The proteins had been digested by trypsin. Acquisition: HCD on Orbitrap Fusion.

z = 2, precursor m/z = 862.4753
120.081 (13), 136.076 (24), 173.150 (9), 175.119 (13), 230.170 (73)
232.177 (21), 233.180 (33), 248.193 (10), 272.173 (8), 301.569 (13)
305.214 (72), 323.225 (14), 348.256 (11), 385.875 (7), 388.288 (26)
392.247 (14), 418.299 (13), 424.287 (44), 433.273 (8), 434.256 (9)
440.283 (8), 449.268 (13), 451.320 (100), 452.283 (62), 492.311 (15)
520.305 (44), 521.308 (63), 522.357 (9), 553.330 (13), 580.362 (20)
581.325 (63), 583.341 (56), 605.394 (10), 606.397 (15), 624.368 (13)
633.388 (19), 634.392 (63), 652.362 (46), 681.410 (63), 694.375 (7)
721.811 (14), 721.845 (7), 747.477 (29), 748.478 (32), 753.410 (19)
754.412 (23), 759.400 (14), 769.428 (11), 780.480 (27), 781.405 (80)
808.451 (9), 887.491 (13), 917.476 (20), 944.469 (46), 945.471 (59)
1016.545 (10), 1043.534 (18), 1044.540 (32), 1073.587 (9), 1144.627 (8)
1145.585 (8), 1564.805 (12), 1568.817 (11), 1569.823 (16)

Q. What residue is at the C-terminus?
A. Lysine, written K.

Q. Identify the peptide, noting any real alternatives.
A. [TMTpro]-FEAEYVTEK[TMTpro]
Assignment confidence: 99%
Not ruled out: none found

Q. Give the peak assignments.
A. 120.08 [Imm-F], 136.08 [Imm-Y], 305.21 [whole tag], 424.29 [a1], 451.32 [y1], 452.28 [b1], 553.33 [a2], 580.36 [y2], 581.33 [b2], 624.37 [a3], 652.36 [b3], 681.41 [y3], 753.41 [a4], 780.48 [y4], 781.41 [b4], 944.47 [b5], 1043.53 [b6]

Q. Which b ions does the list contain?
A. b1, b2, b3, b4, b5 and b6.

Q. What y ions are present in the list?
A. y1, y2, y3 and y4.

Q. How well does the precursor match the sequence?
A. Calculation gives m/z 862.4736, hence an error of +2.0 ppm.